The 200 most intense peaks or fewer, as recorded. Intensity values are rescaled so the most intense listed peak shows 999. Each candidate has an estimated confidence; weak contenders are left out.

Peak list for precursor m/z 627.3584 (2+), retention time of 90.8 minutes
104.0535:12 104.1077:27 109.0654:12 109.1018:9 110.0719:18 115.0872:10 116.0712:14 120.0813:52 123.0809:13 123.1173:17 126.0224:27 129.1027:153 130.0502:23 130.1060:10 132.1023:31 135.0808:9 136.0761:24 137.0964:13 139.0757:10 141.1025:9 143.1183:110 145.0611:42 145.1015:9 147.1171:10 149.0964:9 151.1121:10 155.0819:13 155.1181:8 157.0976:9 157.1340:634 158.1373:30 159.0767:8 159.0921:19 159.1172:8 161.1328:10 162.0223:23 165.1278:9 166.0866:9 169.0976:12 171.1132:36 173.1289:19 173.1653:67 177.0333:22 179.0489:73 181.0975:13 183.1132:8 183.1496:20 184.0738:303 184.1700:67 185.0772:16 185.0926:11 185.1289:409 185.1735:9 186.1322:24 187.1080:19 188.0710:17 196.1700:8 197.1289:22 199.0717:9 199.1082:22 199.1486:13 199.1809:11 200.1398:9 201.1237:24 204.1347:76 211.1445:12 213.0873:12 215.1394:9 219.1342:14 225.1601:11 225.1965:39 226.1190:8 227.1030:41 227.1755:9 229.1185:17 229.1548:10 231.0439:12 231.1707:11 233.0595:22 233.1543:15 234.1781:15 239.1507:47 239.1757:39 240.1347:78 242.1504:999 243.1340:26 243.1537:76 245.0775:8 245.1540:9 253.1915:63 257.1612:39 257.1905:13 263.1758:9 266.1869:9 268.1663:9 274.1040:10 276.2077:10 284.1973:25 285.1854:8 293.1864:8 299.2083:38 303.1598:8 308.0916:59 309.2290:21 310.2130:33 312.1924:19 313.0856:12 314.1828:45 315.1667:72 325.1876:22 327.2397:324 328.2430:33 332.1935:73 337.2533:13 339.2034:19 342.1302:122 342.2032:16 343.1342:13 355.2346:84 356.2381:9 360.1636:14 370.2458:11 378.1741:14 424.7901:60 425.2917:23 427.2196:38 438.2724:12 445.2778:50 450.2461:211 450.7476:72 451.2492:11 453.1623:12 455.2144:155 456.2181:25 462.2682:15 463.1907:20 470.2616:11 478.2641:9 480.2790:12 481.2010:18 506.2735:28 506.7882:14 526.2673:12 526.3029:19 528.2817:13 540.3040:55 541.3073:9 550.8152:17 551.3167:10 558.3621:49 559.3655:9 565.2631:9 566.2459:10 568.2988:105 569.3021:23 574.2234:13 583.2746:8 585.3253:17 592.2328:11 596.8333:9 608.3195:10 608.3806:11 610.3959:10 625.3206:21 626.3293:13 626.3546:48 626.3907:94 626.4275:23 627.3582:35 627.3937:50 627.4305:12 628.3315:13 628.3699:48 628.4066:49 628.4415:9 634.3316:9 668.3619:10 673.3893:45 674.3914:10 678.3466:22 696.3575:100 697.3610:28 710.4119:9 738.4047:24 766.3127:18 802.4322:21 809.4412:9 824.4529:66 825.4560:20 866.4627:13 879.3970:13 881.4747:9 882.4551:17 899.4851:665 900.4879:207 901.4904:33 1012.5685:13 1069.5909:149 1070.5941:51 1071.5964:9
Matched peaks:
* 204.13 = y2 +KG
* 332.19 = y3 +Q
* 445.28 = y4 +I
* 558.36 = y5 +L
* 673.39 = y6 +D
* 802.43 = y7 +E
* 899.49 = y8 +P
* 450.25 = y8++
* 1012.57 = y9 +L
* 506.79 = y9++
* 1069.59 = y10 +G
* 185.13 = b2 +AI
* 242.15 = b3 +G
* 355.23 = b4 +L
* 696.36 = b7 +PED
* 809.44 = b8 +L
* 187.11 = y2-NH3
* 314.18 = y3-H2O
* 315.17 = y3-NH3
* 881.47 = y8-H2O
* 882.46 = y8-NH3
* 678.35 = b7-H2O
* 157.13 = a2
* 327.24 = a4
* 668.36 = a7
* 627.36 = precursor++
* 143.12 = internal IG-CO
* 171.11 = internal IG
* 183.15 = internal LP-CO
* 199.11 = internal PE-CO
* 199.18 = internal LI-CO
* 201.12 = internal DL-CO
* 211.14 = internal LP
* 227.10 = internal PE
* 227.18 = internal LI
* 229.12 = internal DL
* 245.08 = internal ED
* 257.16 = internal QK
* 268.17 = internal GLP
* 284.20 = internal IGL
* 342.13 = internal PED
* 342.20 = internal DLI
* 370.25 = internal IQK
* 455.21 = internal LPED
* 470.26 = internal DLIQ
* 568.30 = internal PEDLI
* 158.14 = a2 13C
* 186.13 = b2 13C
* 243.15 = b3 13C
* 328.24 = a4 13C
* 343.13 = internal PED 13C
* 356.24 = b4 13C
* 450.75 = y8++ 13C
* 451.25 = y8++ 13C2
* 456.22 = internal LPED 13C
* 559.37 = y5 13C
* 569.30 = internal PEDLI 13C
* 674.39 = y6 13C
* 697.36 = b7 13C
* 900.49 = y8 13C
* 901.49 = y8 13C2
* 1070.59 = y10 13C
* 1071.60 = y10 13C2
Assignment: AIGLPEDLIQKG, 99%
Calculated mass: 1252.7027 Da | Intensity explained: 64% | Bonds covered: 9 of 11 | Protein: Fatty acid-binding protein, liver (Fabp1, P12710) | Residues: 21-32 | Species: Mus musculus | Neutral mass: 1252.702 Da

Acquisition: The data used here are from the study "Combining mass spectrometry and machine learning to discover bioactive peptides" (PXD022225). The sample originates from Mus musculus. Was there a digestion step? No, the peptides were measured without protease treatment. Fragmentation type: HCD.